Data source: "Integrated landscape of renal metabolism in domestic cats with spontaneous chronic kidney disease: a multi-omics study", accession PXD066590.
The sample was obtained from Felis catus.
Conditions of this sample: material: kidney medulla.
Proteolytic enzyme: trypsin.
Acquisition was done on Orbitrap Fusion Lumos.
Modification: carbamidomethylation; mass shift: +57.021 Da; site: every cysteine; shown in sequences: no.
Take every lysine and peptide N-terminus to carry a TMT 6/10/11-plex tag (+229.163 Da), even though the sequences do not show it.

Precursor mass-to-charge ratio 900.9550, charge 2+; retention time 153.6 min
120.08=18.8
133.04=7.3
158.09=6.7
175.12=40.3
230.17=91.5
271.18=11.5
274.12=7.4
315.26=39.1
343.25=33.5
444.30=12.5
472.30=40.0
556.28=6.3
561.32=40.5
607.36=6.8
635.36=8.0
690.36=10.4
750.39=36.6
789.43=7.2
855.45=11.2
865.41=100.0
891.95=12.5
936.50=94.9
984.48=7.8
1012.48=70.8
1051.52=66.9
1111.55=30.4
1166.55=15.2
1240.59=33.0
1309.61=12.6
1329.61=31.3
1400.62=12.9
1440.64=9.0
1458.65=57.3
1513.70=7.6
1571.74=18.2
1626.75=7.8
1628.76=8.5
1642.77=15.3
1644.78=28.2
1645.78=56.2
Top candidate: IEYDDFVECLLR
Confidence: 0.99
Modifications: only the fixed ones | Theoretical neutral mass: 1799.8967 Da | Precursor mass error: -0.7 ppm | Protein: NADH dehydrogenase [ubiquinone] iron-sulfur protein 5 (NDUFS5, A0ABI8AEE7) | Residues: 130-141 | Protein's organism: Felis catus | Neutral mass: 1799.895 Da
Assigned peaks: b5+ at 865.41, y7+ at 936.50, tag ion at 230.17, b6+ at 1012.48, y8+ at 1051.52, y11+ at 1458.65, y4+ at 561.32, y1+ at 175.12, b2+ at 472.30, a1+ at 315.26, b4+ at 750.39, b1+ at 343.25, b8+ at 1240.59, y10+ at 1329.61, b7+ at 1111.55, Imm-F at 120.08, y9+ at 1166.55, b9+ at 1400.62, a2+ at 444.30, prec-H2O++ at 891.95, y2-NH3+ at 271.18, y5+ at 690.36, y11-H2O+ at 1440.64, b3+ at 635.36, a6+ at 984.48, b10+ at 1513.70, CL internal at 274.12, Imm-C(cam) at 133.04, y6+ at 789.43, a3+ at 607.36, y1-NH3+ at 158.09